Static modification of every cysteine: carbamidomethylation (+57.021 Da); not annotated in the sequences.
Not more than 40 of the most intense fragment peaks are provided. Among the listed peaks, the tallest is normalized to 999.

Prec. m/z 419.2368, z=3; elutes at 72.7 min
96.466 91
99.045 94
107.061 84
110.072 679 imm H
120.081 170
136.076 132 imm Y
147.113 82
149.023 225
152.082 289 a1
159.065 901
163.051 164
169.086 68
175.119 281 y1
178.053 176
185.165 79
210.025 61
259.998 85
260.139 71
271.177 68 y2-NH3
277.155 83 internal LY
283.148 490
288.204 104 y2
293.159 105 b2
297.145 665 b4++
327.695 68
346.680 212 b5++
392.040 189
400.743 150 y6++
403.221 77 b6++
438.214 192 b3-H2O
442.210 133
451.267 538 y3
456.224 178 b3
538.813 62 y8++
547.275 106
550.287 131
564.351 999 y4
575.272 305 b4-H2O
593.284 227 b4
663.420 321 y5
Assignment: (ac)-HLYHVLYLR
Confidence in the match: 80%
Observed mass: 1254.689 Da

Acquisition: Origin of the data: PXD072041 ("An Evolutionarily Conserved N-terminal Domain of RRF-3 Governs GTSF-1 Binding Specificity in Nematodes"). Species listed for the study: Caenorhabditis briggsae and Pristionchus pacificus. Sample details: material: whole animals (gravid adults); genotype: wild type; treatment: IgG control (rabbit IgG); time: adult; extract: immunoprecipitation. The protein sample was treated with trypsin for digestion. Run on Q Exactive Plus, fragmented with HCD.